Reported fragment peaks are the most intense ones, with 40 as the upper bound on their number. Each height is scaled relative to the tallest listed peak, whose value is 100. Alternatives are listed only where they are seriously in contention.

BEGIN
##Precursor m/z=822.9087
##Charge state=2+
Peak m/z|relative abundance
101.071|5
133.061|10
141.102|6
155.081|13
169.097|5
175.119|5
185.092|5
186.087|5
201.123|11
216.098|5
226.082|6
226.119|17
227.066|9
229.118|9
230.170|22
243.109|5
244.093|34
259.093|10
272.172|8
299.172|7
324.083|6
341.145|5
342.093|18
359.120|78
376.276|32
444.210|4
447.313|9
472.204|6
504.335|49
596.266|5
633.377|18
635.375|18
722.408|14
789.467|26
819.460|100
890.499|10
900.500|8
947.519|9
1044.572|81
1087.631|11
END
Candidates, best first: {"DQDLEPGAPSMGAK[TMT6plex]": "99%"}
Theoretical neutral mass: 1643.8028 Da
Mass error: +0.0 ppm
Intensity explained: 82%
Backbone bonds with an ion: 12 of 13
Protein: Bifunctional glutamate/proline--tRNA ligase (EPRS1, P07814)
Residues: 1464-1477
Species: Homo sapiens
Measured neutral mass: 1643.803 Da
Residues whose order the peaks leave open: D1-Q2
Explained peaks:
mz,ion
376.276,y1 +K[TMT6plex]
447.313,y2 +A
504.335,y3 +G
635.375,y4 +M
722.408,y5 +S
819.460,y6 +P
890.499,y7 +A
947.519,y8 +G
1044.572,y9 +P
244.093,b2 +DQ
359.120,b3 +D
472.204,b4 +L
226.082,b2-H2O
227.066,b2-NH3
342.093,b3-NH3
216.098,a2
444.210,a4
141.102,int AP-CO
155.081,int PG
169.097,int AP
185.092,int PS
201.123,int DL-CO
226.119,int PGA
229.118,int DL
101.071,imm. Q
230.170,whole tag

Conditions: The origin of the sample is Homo sapiens. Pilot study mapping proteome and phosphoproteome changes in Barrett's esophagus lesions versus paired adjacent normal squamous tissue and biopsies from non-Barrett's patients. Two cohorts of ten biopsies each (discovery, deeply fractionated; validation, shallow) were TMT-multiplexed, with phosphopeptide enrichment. Conditions of this sample: material: esophageal biopsy; multiplexed: Barrett's esophagus, paired adjacent normal and non-Barrett's control biopsies. Enzymatic digestion was performed using trypsin. Source instrument: Q Exactive HF-X. These are deconvoluted peaks, so an ion of higher charge, the precursor included, can appear at its 1+ m/z.